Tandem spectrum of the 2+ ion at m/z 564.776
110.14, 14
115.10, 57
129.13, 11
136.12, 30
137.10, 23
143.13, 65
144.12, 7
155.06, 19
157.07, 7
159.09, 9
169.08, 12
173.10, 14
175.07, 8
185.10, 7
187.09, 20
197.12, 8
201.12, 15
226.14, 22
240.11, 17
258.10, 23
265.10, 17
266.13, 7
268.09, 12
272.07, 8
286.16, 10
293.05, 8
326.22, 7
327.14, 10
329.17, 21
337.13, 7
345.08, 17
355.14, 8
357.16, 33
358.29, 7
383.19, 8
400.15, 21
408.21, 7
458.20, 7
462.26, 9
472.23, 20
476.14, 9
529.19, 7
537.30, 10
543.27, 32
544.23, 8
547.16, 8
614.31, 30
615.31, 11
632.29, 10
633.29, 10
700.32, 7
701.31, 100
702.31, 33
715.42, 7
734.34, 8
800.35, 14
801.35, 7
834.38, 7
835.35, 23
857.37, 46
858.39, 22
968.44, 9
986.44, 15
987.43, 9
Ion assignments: y1 +K(+8) at 155.06 | y2 +A at 226.14 | y3 +M at 357.16 | y4 +D at 472.23 | y5 +A at 543.27 | y6 +A at 614.31 | y7 +S at 701.31 | y8 +V at 800.35 | y9 +G at 857.37 | y10 +E at 986.44 | y11++ +A at 529.19 | b2 +AA at 143.13 | b3 +E at 272.07 | b4 +G at 329.17 | y10-H2O at 968.44 | a2 at 115.10 | a5 at 400.15 | y3 isotope at 358.29 | y5 isotope at 544.23 | y6 isotope at 615.31 | y7 isotope at 702.31 | y8 isotope at 801.35 | y9 isotope at 858.39 | y10 isotope at 987.43
Interpretation: AAEGVSAADMAK(+8) 99%
Modified residues: a heavy SILAC label on K12
Molecular formula: C39[13C]6H77N11[15N]2O18S
Bonds covered: 11 of 11
Source protein: RNA-binding protein 28 (RBM28, Q9NW13)
Neutral mass: 1127.537 Da
Order not shown by the fragments: none

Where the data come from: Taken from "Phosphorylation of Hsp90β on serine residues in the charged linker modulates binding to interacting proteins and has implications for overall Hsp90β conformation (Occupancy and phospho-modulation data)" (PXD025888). The sample was prepared from Homo sapiens. The mass spectrometer was Orbitrap Fusion. Expect fragment mass errors of up to 0.5 m/z.